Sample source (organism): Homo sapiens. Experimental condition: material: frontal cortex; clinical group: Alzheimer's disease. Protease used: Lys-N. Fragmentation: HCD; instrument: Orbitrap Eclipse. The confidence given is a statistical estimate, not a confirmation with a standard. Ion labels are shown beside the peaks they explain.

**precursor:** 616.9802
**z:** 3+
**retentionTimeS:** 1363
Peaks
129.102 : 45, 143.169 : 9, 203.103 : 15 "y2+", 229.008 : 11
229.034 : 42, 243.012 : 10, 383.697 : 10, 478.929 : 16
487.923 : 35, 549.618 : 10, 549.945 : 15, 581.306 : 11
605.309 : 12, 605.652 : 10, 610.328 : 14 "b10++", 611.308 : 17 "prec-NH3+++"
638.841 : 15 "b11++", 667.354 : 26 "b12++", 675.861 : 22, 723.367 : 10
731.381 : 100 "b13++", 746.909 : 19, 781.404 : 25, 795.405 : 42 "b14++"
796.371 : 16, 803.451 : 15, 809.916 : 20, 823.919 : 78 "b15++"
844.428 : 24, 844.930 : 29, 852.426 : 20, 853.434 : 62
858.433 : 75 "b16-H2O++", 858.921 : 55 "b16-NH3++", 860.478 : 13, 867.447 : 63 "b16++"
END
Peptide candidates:
#1 KRQSAYERSLGGQQGSP, 0.90
Modifications: none | Chemical formula: C76H125N27O27 | Calculated mass: 1847.9238 Da | Explained intensity: 50% | Backbone bonds with an ion: 7 of 16 | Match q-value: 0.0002 | Protein: IQ motif and SEC7 domain-containing protein 1 (IQSEC1, Q6DN90) | Organism: Homo sapiens | Measured neutral mass: 1847.919 Da | Order not fixed by the main ion series: K1-L10